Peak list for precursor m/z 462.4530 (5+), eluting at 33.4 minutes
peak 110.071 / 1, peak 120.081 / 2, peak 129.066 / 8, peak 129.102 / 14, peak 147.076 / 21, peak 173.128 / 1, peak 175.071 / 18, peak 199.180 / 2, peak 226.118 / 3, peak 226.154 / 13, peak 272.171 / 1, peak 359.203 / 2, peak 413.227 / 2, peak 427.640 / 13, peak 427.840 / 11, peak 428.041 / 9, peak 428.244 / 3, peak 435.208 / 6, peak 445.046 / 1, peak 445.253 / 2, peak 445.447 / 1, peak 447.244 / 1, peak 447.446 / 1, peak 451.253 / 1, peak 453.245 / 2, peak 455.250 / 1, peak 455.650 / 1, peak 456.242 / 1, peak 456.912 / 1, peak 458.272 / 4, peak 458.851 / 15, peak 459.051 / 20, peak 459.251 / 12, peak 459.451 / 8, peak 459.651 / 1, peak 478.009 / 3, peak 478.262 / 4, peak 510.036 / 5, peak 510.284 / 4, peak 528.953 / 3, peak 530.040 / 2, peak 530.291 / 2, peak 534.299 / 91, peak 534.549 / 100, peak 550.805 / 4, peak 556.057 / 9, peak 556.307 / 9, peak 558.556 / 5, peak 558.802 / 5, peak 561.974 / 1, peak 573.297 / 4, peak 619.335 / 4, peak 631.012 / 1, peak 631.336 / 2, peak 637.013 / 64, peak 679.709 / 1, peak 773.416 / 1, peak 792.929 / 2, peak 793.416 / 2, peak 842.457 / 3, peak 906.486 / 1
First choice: SSPKPQVSFLHAQKSLDVSPR
How sure: very high, 99%
Also possible: none found
PTMs: none
Chemical formula: C102H166N30O31
Monoisotopic mass: 2307.2335 Da
Error: -2.1 ppm
Intensity explained: 44%
Observed mass: 2307.229 Da
Matched peaks: 637.013 -> y17³⁺, 147.076 -> a2, 459.051 -> prec-NH3⁵⁺, 175.071 -> b2, 458.851 -> prec-H2O⁵⁺, 427.640 -> y19⁵⁺, 459.251 -> prec-NH3⁵⁺ iso1, 427.840 -> y19⁵⁺ iso1, 428.041 -> y19⁵⁺ iso2, 459.451 -> prec-NH3⁵⁺ iso2, 458.272 -> y4, 573.297 -> y5, 550.805 -> y10²⁺, 619.335 -> y11²⁺, 428.244 -> y19⁵⁺ iso3, 842.457 -> y15²⁺, 528.953 -> y14³⁺, 631.336 -> b12-H2O²⁺, 413.227 -> y11³⁺, 793.416 -> b8-H2O, 792.929 -> y14²⁺, 359.203 -> y3, 120.081 -> imm(F), 561.974 -> y15³⁺, 451.253 -> y8²⁺, 773.416 -> y7, 906.486 -> y16²⁺, 459.651 -> prec-NH3⁵⁺ iso3, 445.046 -> y20⁵⁺, 272.171 -> y2, 110.071 -> imm(H)

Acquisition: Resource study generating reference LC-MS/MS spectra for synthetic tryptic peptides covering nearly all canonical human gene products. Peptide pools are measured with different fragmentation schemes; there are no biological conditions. Sample conditions: run type: standard. Fragmentation method: HCD. The sample consists of synthetic peptides.